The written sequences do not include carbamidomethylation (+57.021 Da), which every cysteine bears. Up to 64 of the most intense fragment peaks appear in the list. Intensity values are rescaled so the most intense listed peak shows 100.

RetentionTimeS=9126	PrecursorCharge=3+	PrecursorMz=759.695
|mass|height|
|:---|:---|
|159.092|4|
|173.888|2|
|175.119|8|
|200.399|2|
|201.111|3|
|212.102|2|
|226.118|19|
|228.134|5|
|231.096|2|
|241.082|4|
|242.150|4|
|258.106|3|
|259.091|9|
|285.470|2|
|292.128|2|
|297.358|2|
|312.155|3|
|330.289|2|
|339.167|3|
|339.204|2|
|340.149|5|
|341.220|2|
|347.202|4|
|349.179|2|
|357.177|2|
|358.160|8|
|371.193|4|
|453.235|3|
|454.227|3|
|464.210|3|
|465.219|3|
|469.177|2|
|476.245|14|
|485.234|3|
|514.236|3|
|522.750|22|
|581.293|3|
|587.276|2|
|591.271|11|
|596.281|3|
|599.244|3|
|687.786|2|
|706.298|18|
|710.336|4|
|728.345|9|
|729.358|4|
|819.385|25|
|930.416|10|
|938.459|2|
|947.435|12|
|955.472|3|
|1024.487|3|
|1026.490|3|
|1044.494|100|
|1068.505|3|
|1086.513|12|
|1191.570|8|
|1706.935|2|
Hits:
1) EEVLQELNMFPQLDDEATR: 99%
Modified residues: none
Elemental formula: C97H153N25O36S
Theoretical neutral mass: 2276.0631 Da
Share of listed intensity explained: 89%
Bond coverage: 13 of 18
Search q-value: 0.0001
Precursor neutral mass: 2276.063 Da
Order not shown by the fragments: L4-E6, L7-N8, A17-T18
Matched peaks: 175.119 = y1; 226.118 = internal PQ; 228.134 = internal LN; 231.096 = a2; 241.082 = b2-H2O; 242.150 = internal LQ; 258.106 = internal QE; 259.091 = b2; 339.167 = internal ELN-H2O; 339.204 = internal PQL; 340.149 = b3-H2O; 341.220 = internal VLQ; 347.202 = y3; 357.177 = internal ELN; 358.160 = b3; 371.193 = internal LQE; 453.235 = b4-H2O; 454.227 = internal PQLD; 465.219 = y8-H2O²⁺; 476.245 = y4; 485.234 = internal QELN; 514.236 = y9-NH3²⁺; 522.750 = y9²⁺; 581.293 = b5-H2O; 587.276 = y10-H2O²⁺; 591.271 = y5; 596.281 = y10²⁺; 706.298 = y6; 710.336 = b6-H2O; 728.345 = b6; 819.385 = y7; 930.416 = y8-NH3; 947.435 = y8; 955.472 = b8; 1026.490 = y9-H2O; 1044.494 = y9; 1068.505 = b9-H2O; 1086.513 = b9; 1191.570 = y10

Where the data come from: This sample is of Mus musculus origin. Conditions of this sample: strain: Pkd1 flox/flox; Pax8rtTA; TetOCre; material: primary kidney cell culture; extract: anti-Anks3 immunoprecipitate, 75 kDa gel band. Proteins were proteolysed with trypsin. Data acquired on Q Exactive Plus.